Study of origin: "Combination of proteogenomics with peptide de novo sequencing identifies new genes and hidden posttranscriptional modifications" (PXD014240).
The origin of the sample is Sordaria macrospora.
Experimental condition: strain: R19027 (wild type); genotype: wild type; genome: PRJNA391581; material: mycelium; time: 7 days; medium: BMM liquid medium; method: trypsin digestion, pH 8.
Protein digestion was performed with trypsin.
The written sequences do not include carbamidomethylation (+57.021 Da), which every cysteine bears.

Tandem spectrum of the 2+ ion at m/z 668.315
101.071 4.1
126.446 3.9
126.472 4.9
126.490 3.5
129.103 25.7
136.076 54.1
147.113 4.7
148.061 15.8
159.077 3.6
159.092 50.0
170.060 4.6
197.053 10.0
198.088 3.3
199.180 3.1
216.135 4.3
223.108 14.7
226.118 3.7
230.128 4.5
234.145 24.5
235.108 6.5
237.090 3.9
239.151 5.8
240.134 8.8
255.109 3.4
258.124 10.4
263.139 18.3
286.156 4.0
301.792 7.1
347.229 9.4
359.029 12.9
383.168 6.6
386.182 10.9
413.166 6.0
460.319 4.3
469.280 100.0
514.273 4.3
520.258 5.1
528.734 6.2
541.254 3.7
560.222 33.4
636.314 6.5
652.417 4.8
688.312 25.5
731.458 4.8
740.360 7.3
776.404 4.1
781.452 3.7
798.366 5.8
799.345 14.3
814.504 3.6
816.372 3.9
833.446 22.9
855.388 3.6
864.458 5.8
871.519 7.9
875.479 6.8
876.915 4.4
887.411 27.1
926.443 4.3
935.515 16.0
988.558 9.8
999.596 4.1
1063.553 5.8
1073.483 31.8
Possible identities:
1. YVWAQKPEDAE [0.99]
PTMs: none | Monoisotopic mass: 1334.6143 Da | Bond coverage: 6 of 10 | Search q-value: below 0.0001 | Source protein: S-adenosyl-L-methionine-dependent methyltransferase (SMACR_06716, A0A8S8ZKC7) | Protein positions: 386-396 | Organism: Sordaria macrospora
Ion assignments:
- 148.061: y1 +E
- 560.222: y5
- 688.312: y6 +K
- 816.372: y7 +Q
- 887.411: y8 +A
- 1073.483: y9 +W
- 263.139: b2 +YV
- 520.258: b4 +WA
- 776.404: b6 +QK
- 798.366: y7-18
- 799.345: y7-17
- 528.734: y9-17^2+
- 386.182: internal WAQ
- 413.166: internal PEDA
- 101.071: Q immonium
- 136.076: Y immonium
- 159.092: W immonium